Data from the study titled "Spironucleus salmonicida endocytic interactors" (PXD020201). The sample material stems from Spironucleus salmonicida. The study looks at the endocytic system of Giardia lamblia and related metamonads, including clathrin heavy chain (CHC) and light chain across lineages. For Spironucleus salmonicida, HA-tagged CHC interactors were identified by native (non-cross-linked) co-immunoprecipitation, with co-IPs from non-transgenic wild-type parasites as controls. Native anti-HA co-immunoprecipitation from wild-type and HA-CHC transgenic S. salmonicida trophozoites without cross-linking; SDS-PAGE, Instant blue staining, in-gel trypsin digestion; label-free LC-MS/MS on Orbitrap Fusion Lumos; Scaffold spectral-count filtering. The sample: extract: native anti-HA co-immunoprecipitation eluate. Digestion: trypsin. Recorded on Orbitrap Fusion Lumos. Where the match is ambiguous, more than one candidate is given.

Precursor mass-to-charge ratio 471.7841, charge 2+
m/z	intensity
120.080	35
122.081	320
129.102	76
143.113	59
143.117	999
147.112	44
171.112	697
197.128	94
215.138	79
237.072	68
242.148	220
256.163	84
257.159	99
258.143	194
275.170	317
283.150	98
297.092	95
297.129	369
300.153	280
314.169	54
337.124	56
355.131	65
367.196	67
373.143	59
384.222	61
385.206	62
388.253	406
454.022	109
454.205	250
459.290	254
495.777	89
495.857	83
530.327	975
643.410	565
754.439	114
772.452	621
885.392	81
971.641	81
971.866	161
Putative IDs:
- GLEIAALQK | 0.99
Formula: C42H75N11O13
Monoisotopic mass: 941.5546 Da
Error: -1.0 ppm
Intensity explained: 73%
Bonds covered: 7 of 8
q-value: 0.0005
Taxon: Spironucleus salmonicida
Precursor neutral mass: 941.554 Da
Residues the ladder does not order: G1-L2
Identified fragments: y1 = 147.112 | y2 = 275.170 | y3 = 388.253 | y4 = 459.290 | y5 = 530.327 | y6 = 643.410 | y7 = 772.452 | b2 = 171.112 | b3 = 300.153 | y1-H2O = 129.102 | y2-H2O = 257.159 | y2-NH3 = 258.143 | y7-H2O = 754.439 | a2 = 143.117 | int. LQ = 242.148 | int. IAA = 256.163 | int. EIA = 314.169 | int. AALQ = 384.222 | int. EIAA = 385.206